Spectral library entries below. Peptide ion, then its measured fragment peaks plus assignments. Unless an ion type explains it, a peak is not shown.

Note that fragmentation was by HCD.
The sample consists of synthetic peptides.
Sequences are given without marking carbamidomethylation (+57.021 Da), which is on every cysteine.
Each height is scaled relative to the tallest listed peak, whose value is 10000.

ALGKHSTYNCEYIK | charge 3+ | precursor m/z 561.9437
129.102  811 "y1-H2O"
130.086  528 "y1-NH3"
136.076  710 "imm. Y"
147.113  1284 "y1"
157.134  5000 "a2"
185.129  1703 "b2"
186.122  245 "int(GK)"
260.197  474 "y2"
339.191  557 "b7-H2O(2+)"
348.196  419 "b7(2+)"
420.721  297 "b8-H2O(2+)"
423.260  531 "y3"
429.728  466 "b8(2+)"
486.751  383 "b9(2+)"
489.298  403 "b5-H2O"
495.229  245 "y7(2+)"
500.573  564 "y12(3+)"
538.265  2221 "y13(3+)"
552.303  488 "y4"
555.941  1463 "parent-H2O(3+)"
556.272  2266 "parent-NH3(3+)"
631.287  947 "b11(2+)"
648.792  400 "y10-H2O(2+)"
657.793  1826 "y10(2+)"
695.385  284 "b7"
703.810  292 "b12-H2O(2+)"
712.334  1293 "y5"
712.816  1517 "b12(2+)"
721.834  243 "y11(2+)"
741.346  852 "y12-H2O(2+)"
741.843  1458 "y12-NH3(2+)"
750.352  10000 "y12(2+)"
769.359  446 "b13(2+)"
806.895  1348 "y13(2+)"
826.377  1924 "y6"
989.440  1123 "y7"
1090.491  349 "y8"
1177.518  512 "y9"
Confidence: secure

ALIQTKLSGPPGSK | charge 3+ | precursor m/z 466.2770
127.087  450 "int(GP-CO)"
129.102  5610 "y1-H2O"
130.087  742 "y1-NH3"
147.113  1099 "y1"
155.082  645 "int(GP)"
157.134  10000 "a2"
185.129  3245 "b2"
212.103  865 "int(QT-H2O)"
212.139  529 "int(TK-H2O)"
216.135  491 "y2-H2O"
230.114  492 "int(QT)"
230.150  1704 "int(TK)"
234.145  1315 "y2"
242.114  649 "int(SGP)"
242.150  2155 "int(IQ)"
252.135  325 "int(GPP)"
291.166  909 "y3"
339.165  437 "int(SGPP)"
343.198  427 "int(IQT)"
370.209  505 "y4-H2O"
388.219  3318 "y4"
426.271  351 "b4"
435.756  535 "y9(2+)"
485.272  4939 "y5"
524.285  572 "y6-H2O"
541.304  2935 "y11-H2O(2+)"
541.801  3088 "y11-NH3(2+)"
542.295  4937 "y6"
550.308  407 "y11(2+)"
606.851  507 "y12(2+)"
611.316  525 "y7-H2O"
629.326  6211 "y7"
724.399  551 "y8-H2O"
742.410  4080 "y8"
870.506  1548 "y9"
953.539  358 "y10-H2O"
971.554  2194 "y10"
Confidence: secure

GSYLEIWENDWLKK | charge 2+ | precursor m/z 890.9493
129.102  1426 "y1-H2O"
130.087  587 "y1-NH3"
136.076  3933 "imm. Y"
147.113  1835 "y1"
242.186  351 "int(LK)"
243.134  1323 "int(LE)"
249.160  553 "int(YL-CO)"
257.197  414 "y2-H2O"
275.208  2800 "y2"
277.155  780 "int(YL)"
290.114  6161 "b3-H2O"
308.124  6206 "b3"
356.218  431 "int(LEI)"
388.292  1428 "y3"
393.213  1752 "a4"
403.199  476 "b4-H2O"
406.197  1067 "int(YLE)"
421.208  3243 "b4"
522.256  1885 "a5"
532.241  2919 "b5-H2O"
545.200  434 "int(WEND)"
550.251  5839 "b5"
559.786  375 "y8(2+)"
574.371  2424 "y4"
616.328  753 "y9(2+)"
635.341  1197 "a6"
645.325  1310 "b6-H2O"
663.335  2483 "b6"
671.844  374 "y10-H2O(2+)"
672.345  473 "y10-H2O(2+)+i"
680.849  1403 "y10(2+)"
689.400  711 "y5"
737.392  2413 "y11(2+)"
803.441  2458 "y6"
818.925  1315 "y12(2+)"
849.416  908 "b7"
881.944  1151 "parent-H2O(2+)"
882.445  1535 "parent-NH3(2+)"
914.473  429 "y7-H2O"
932.484  4189 "y7"
978.456  390 "b8"
1100.557  326 "y8-H2O"
1101.542  563 "y8-NH3"
1118.564  10000 "y8"
1231.648  5177 "y9"
1342.679  491 "y10-H2O"
1360.691  3777 "y10"
1473.775  775 "y11"
Confidence: secure

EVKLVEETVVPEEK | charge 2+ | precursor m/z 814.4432
129.102  3005 "y1-H2O"
147.113  406 "y1"
201.123  553 "a2"
227.102  206 "int(PE)"
228.171  150 "int(VK)"
229.118  215 "b2"
258.145  408 "y2-H2O"
276.156  1211 "y2"
339.203  434 "b3-H2O"
341.254  339 "int(VKL)"
356.145  585 "int(PEE)"
357.213  726 "b3"
405.197  203 "y3"
452.287  1599 "b4-H2O"
470.298  2359 "b4"
484.239  350 "y4-H2O"
502.251  10000 "y4"
541.369  205 "a5"
551.356  792 "b5-H2O"
569.366  1354 "b5"
601.320  1341 "y5"
680.398  286 "b6-H2O"
698.411  452 "b6"
700.388  4175 "y6"
749.924  936 "y13(2+)"
801.434  966 "y7"
805.439  6506 "parent-H2O(2+)"
809.440  243 "b7-H2O"
827.447  300 "b7"
910.494  226 "b8-H2O"
928.502  206 "b8"
930.476  1140 "y8"
1009.555  654 "b9-H2O"
1027.565  691 "b9"
1041.502  196 "y9-H2O"
1059.521  3376 "y9"
1108.625  1093 "b10-H2O"
1126.635  1649 "b10"
1158.589  3704 "y10"
1271.672  2026 "y11"
1352.732  186 "b12"
1399.761  332 "y12"
Confidence: secure

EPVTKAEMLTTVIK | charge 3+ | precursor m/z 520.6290
129.102  4827 "y1-H2O"
130.087  1033 "y1-NH3"
147.113  2549 "y1"
173.129  1049 "int(VT-CO)"
185.092  643 "int(TT-H2O)"
201.123  1356 "int(VT)"
203.103  424 "int(TT)"
209.092  3357 "b2-H2O"
212.139  423 "int(TK-H2O)"
230.150  2444 "int(TK)"
242.186  563 "y2-H2O"
260.197  3359 "y2"
284.160  1913 "int(TTV-H2O)"
298.177  477 "a3"
301.187  448 "int(TKA)"
302.171  1317 "int(TTV)"
329.182  629 "int(KAE)"
359.265  1755 "y3"
409.208  1467 "b4-H2O"
415.254  1050 "int(LTTV)"
430.230  1575 "int(TKAE)"
460.225  880 "int(KAEM)"
460.313  3350 "y4"
477.614  768 "y13(3+)"
537.304  1078 "b5-H2O"
558.827  422 "y10-NH3(2+)"
561.362  10000 "y5"
567.337  1658 "y10(2+)"
608.341  2061 "b6-H2O"
608.854  756 "y11-H2O(2+)"
617.859  2477 "y11(2+)"
658.875  777 "y12-NH3(2+)"
667.395  1191 "y12(2+)"
674.449  4995 "y6"
707.393  664 "b13(2+)"
737.384  6147 "b7-H2O"
805.486  2244 "y7"
868.422  2268 "b8-H2O"
934.529  941 "y8"
987.550  489 "y9-H2O"
1005.565  2197 "y9"
Confidence: secure

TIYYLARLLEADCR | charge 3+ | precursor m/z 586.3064
102.055  376 "imm. E"
112.087  410 "imm. R-NH3"
136.076  3345 "imm. Y"
158.093  450 "y1-NH3"
175.119  2189 "y1"
187.144  10000 "a2"
215.139  2344 "b2"
227.177  377 "int(LL)"
243.135  522 "int(LE)"
299.139  1317 "int(YY-CO)"
318.122  576 "y2-NH3"
327.134  915 "int(YY)"
335.150  6768 "y2"
440.217  385 "int(IYY)"
521.214  538 "y4"
552.286  460 "y9(2+)"
608.831  1088 "y10(2+)"
650.258  657 "y5"
690.358  1943 "y11(2+)"
763.346  573 "y6"
771.891  5562 "y12(2+)"
876.427  611 "y7"
1086.534  513 "y9-NH3"
Confidence: secure